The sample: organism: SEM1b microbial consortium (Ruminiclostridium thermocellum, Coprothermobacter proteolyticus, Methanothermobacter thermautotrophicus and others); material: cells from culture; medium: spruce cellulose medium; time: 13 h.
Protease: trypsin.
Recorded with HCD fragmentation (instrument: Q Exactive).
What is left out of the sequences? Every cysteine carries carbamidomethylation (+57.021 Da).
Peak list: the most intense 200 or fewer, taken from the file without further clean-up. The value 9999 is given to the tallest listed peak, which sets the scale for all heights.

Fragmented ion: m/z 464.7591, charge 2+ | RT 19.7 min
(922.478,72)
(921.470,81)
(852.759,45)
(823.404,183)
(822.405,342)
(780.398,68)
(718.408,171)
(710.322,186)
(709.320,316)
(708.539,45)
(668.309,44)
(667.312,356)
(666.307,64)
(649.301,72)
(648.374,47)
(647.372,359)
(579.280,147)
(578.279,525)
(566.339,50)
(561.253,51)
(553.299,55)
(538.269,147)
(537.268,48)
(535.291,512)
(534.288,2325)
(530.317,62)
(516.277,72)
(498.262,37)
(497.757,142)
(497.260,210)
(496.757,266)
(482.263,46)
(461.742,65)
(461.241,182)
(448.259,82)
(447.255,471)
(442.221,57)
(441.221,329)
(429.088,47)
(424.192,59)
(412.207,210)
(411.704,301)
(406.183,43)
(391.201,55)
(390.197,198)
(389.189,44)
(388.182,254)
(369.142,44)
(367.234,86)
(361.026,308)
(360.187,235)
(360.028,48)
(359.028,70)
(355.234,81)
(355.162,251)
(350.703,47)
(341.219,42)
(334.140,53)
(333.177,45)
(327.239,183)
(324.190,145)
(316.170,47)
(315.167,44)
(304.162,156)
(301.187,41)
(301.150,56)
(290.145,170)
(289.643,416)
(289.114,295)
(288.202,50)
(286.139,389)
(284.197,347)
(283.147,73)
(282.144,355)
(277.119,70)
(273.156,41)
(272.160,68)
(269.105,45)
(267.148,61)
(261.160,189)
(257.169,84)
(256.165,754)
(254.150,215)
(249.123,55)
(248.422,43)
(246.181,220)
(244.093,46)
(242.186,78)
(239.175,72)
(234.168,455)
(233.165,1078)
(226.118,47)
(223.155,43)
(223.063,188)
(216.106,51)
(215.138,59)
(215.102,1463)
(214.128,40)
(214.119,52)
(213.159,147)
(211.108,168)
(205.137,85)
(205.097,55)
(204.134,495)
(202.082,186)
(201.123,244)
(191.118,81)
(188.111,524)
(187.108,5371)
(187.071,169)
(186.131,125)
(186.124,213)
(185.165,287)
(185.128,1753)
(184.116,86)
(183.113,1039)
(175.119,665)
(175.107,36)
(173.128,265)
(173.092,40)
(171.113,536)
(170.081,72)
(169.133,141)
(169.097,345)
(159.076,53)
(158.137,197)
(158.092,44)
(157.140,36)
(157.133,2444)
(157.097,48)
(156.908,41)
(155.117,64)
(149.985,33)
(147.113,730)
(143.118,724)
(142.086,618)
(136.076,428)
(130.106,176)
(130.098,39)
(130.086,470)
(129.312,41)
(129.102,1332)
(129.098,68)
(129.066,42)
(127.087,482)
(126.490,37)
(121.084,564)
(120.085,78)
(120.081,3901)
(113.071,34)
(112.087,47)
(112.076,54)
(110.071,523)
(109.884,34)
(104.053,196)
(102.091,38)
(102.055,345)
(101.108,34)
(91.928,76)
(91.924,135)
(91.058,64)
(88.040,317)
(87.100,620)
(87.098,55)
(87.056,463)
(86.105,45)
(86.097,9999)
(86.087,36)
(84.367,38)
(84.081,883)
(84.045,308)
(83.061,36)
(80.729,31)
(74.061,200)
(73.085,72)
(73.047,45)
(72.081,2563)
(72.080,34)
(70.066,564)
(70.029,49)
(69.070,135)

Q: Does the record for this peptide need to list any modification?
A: Yes. What should be reported: cyclisation to pyroglutamate on the N-terminus.

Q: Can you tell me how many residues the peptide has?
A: Number of residues: 9.

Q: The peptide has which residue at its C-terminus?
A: Lysine [K].

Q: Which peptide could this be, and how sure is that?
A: [Gln->pyro-Glu]-QVALSSNVK [almost certain, 99%]

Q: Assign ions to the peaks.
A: 72.08: V immonium | 73.09: V immonium iso1 | 84.05: a1 | 84.08: K-NH3 immonium | 86.10: L/I immonium | 87.06: N immonium | 101.11: K immonium | 129.10: y1-H2O | 130.09: y1-NH3 | 147.11: y1 | 183.11: a2 | 184.12: a2 iso1 | 211.11: b2 | 246.18: y2 | 254.15: a3 | 272.16: internal ALS | 282.14: b3 | 283.15: b3 iso1 | 284.20: internal VAL | 289.11: internal SSN | 301.15: internal SNV | 324.19: y6 2+ | 350.70: y7-H2O 2+ | 388.18: internal SSNV | 389.19: internal SSNV iso1 | 447.26: y4 | 448.26: y4 iso1 | 482.26: b5 | 516.28: y5-H2O | 534.29: y5 | 535.29: y5 iso1 | 647.37: y6 | 648.37: y6 iso1 | 666.31: b7-NH3 | 718.41: y7
Apparently also in the isolation window: DVAIAVLMHHER (3+, m/z 464.25): 175.12: y1 | 215.10: b2 | 286.14: b3 | 304.16: y2 | 441.22: y3 | 578.28: y4 | 709.32: y5 | 822.41: y6 | 921.47: y7